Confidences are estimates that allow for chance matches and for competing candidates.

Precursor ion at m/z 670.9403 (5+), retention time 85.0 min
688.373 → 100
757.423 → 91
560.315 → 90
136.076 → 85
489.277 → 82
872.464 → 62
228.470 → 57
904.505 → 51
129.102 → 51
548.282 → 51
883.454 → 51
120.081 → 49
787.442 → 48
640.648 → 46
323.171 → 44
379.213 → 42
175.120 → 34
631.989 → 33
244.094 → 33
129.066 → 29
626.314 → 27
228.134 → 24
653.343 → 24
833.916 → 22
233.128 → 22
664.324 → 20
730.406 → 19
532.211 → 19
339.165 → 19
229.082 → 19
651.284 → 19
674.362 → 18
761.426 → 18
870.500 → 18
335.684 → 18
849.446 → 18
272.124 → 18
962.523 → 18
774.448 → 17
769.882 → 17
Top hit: M(ox)QQQLDEYQELLDIKLALDMEIHAYRK (30%) / MQQQLDEYQELLDIKLALDM(ox)EIHAYRK (30%)
The site of the modification is ambiguous.
Fragment annotation (top candidate): 136.076 -> imm(Y), 129.102 -> y1-H2O, 787.442 -> y6, 532.211 -> b4, 674.362 -> y5

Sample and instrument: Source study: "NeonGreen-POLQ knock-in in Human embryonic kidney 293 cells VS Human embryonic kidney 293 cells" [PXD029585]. Species of origin: Homo sapiens. Proteins were subjected to digestion with trypsin. Instrument: Orbitrap Exploris 480 (fragmentation by HCD).